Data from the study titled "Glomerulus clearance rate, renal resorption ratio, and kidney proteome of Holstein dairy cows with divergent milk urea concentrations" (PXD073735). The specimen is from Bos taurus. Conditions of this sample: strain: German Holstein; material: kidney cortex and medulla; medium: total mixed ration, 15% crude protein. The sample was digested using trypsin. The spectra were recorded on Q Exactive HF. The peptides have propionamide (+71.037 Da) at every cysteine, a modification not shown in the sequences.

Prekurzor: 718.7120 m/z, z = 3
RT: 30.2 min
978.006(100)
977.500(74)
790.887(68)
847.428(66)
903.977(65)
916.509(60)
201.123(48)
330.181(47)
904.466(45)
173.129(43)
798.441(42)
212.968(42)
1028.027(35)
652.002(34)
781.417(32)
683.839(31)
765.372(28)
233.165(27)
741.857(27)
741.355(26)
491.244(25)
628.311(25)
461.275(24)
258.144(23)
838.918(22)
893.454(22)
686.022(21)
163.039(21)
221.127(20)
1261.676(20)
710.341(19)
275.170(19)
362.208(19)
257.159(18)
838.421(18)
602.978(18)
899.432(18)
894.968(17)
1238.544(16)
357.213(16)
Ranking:
1) VTFLLVDKETDKHHSEQK - 99%
PTMs: none | Elemental formula: C95H152N26O31 | Monoisotopic mass: 2153.1117 Da | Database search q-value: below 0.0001 | Organism: Bos taurus | Order not fixed by the main ion series: K8-D11, S15-E16, Q17-K18
Explained peaks: 275.170 is y2, 491.244 is y4, 628.311 is y5, 765.372 is y6, 893.454 is y7, 683.839 is y11++, 741.355 is y12++, 790.887 is y13++, 847.428 is y14++, 903.977 is y15++, 602.978 is y15+++, 977.500 is y16++, 652.002 is y16+++, 1028.027 is y17++, 201.123 is b2, 461.275 is b4, 1261.676 is b11, 257.159 is y2-H2O, 258.144 is y2-NH3, 838.421 is y14-H2O++, 838.918 is y14-NH3++, 894.968 is y15-H2O++, 330.181 is b3-H2O, 173.129 is a2, 362.208 is int(TFL), 741.857 is y12++ M+1, 978.006 is y16++ M+1